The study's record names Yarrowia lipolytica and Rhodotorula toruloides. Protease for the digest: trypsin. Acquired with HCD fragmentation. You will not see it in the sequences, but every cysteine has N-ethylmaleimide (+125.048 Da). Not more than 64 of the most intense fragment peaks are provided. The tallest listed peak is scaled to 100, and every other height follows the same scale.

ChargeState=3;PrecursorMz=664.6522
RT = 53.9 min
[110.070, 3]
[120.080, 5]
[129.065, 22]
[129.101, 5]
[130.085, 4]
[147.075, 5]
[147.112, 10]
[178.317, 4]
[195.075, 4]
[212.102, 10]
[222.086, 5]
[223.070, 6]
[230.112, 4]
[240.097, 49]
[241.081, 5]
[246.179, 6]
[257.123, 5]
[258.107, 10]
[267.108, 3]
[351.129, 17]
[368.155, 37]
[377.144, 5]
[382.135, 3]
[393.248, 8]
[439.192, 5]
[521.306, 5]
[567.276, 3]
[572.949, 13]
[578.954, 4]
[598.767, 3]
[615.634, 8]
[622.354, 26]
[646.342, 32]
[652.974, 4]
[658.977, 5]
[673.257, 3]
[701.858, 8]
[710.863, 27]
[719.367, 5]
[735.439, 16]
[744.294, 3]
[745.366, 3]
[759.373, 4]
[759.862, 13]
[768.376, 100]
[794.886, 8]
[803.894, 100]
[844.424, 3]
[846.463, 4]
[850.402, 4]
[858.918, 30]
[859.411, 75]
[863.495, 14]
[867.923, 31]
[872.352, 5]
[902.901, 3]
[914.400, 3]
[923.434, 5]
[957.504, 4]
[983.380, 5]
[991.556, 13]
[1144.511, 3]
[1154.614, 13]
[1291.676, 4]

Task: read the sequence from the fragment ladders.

The precursor ion (m/z 664.6522, charge 3+) has a neutral mass of 1990.935 Da.

With water plus a proton (19.018) as the starting point, the y ladder from the C-terminus reads:
y1 147.112: +128.094 = K
y2 246.179: +99.067 = V
y3 393.248: +147.069 = F
y4 521.306: +128.058 = Q
y5 622.354: +101.048 = T
y6 735.439: +113.085 = L/I
y7 863.495: +128.056 = Q
y8 991.556: +128.061 = Q
y9 1154.614: +163.058 = Y
y10 1291.676: +137.062 = H
From the final y ion to the whole peptide (MH+): 700.27 = a stretch that the mass alone does not identify

Combined: [700.27 Da]HYQQLTQFVK. These steps give only the mass of each gap. L is written for L/I.

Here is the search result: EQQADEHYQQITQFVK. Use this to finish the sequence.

Gap 700.27 -> EQQADE (700.266)
Peptide mass: 1990.938 Da (calculated).

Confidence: 99%
What each peak is: 147.112 y1, 246.179 y2, 393.248 y3, 521.306 y4, 622.354 y5, 735.439 y6, 863.495 y7, 991.556 y8, 1154.614 y9, 1291.676 y10, 646.342 y10++, 710.863 y11++, 768.376 y12++, 803.894 y13++, 867.923 y14++, 578.954 y14+++, 258.107 b2, 129.101 y1-H2O, 130.085 y1-NH3, 846.463 y7-NH3, 701.858 y11-H2O++, 759.373 y12-H2O++, 759.862 y12-NH3++, 794.886 y13-H2O++, 858.918 y14-H2O++, 859.411 y14-NH3++, 240.097 b2-H2O, 241.081 b2-NH3, 368.155 b3-H2O, 439.192 b4-H2O, 983.380 b8-H2O, 230.112 a2, 658.977 p-NH3+++, 257.123 internal QQ, 267.108 internal EH, 382.135 internal DEH, 110.070 immonium H, 120.080 immonium F